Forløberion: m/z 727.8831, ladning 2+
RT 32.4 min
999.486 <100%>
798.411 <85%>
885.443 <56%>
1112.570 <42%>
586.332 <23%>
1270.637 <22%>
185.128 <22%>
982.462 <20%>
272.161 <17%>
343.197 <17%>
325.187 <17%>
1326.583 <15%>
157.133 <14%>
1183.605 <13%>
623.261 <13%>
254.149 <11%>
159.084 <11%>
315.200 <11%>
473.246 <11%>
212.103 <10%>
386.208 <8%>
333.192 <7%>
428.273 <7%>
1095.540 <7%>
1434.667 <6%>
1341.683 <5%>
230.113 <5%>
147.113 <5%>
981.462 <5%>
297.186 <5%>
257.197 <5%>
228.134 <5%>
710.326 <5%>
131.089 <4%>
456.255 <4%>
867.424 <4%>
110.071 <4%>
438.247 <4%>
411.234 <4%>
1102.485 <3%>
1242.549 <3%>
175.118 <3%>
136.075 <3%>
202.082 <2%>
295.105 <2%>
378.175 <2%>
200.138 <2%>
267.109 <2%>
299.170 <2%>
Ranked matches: {"IASALNSPDLSGGPR": "secure"}
PTMs: none
Monoisotopic mass: 1453.7525 Da
Intensity explained: 81%
Bonds covered: 11 of 14
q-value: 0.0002
Protein match: Uncharacterized protein (EOD39_17319, A0A444V3P5)
Residues: 152-166
Stretches of unproven order: P8-D9, S11-G13
Fragment assignments: 999.49 y10; 798.41 y8; 885.44 y9; 1112.57 y11; 586.33 y6; 1270.64 y13; 185.13 b2; 982.46 y10-NH3; 272.16 b3; 343.20 b4; 325.19 b4-H2O; 157.13 a2; 1183.61 b13; 254.15 b3-H2O; 315.20 a4; 473.25 y5; 212.10 int. GGP; 1095.54 y11-NH3; 1341.68 y14; 230.11 int. ASA; 228.13 int. LN; 867.42 y9-H2O; 175.12 y1; 202.08 int. NS; 200.14 int. LN-CO; 299.17 int. ALN

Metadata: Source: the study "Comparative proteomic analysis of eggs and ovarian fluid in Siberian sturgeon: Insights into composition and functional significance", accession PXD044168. In terms of species, the sample is from Acipenser baerii. For digestion, trypsin was used. Spectrometer: Orbitrap Exploris 480.